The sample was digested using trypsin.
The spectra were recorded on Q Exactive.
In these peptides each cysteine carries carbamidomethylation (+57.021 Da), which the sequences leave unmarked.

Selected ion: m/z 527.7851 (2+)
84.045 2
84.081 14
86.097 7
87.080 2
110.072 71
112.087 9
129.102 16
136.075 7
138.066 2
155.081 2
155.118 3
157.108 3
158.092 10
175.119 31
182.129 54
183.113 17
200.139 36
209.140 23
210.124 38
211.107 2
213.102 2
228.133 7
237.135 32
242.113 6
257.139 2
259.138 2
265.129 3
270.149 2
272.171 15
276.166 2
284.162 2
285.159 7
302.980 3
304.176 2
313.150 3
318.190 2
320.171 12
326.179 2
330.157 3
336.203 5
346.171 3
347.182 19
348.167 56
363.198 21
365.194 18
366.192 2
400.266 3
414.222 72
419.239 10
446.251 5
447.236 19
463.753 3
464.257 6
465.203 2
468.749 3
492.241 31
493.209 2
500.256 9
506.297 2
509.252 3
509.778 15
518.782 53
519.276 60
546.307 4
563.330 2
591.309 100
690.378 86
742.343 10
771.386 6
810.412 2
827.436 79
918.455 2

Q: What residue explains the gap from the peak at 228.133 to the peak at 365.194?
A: Here the gap is 137.061, a match for histidine (H) with its residue mass of 137.059.

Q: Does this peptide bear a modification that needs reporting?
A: None to report.

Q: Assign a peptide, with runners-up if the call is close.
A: QVHVVESTR
Match confidence: firm

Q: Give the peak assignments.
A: 84.045 -> imm. E-H2O | 110.072 -> imm. H | 112.087 -> imm. R-NH3 | 157.108 -> y1-H2O | 158.092 -> y1-NH3 | 175.119 -> y1 | 200.139 -> a2 | 209.140 -> internal VH-CO | 210.124 -> b2-H2O | 211.107 -> b2-NH3 | 228.133 -> b2 | 237.135 -> internal VH | 259.138 -> y2-NH3 | 276.166 -> y2 | 336.203 -> internal VHV | 346.171 -> y3-NH3 | 347.182 -> b3-H2O | 348.167 -> b3-NH3 | 363.198 -> y3 | 365.194 -> b3 | 414.222 -> y7++ | 446.251 -> b4-H2O | 447.236 -> b4-NH3 | 463.753 -> y8++ | 464.257 -> b4 | 492.241 -> y4 | 518.782 -> precursor-H2O++ | 519.276 -> precursor-NH3++ | 546.307 -> b5-NH3 | 563.330 -> b5 | 591.309 -> y5 | 690.378 -> y6 | 810.412 -> y7-NH3 | 827.436 -> y7

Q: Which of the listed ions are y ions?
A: y1, y2, y3, y4, y5, y6, y7 and y8.

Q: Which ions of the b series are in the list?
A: b2, b3, b4 and b5.

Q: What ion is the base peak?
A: m/z 591.309 is due to y5, that is, the last 5 residues (VESTR), charge 1+.

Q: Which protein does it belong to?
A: Histidinol dehydrogenase (hisD, Q0RFU6), residues 392 to 400.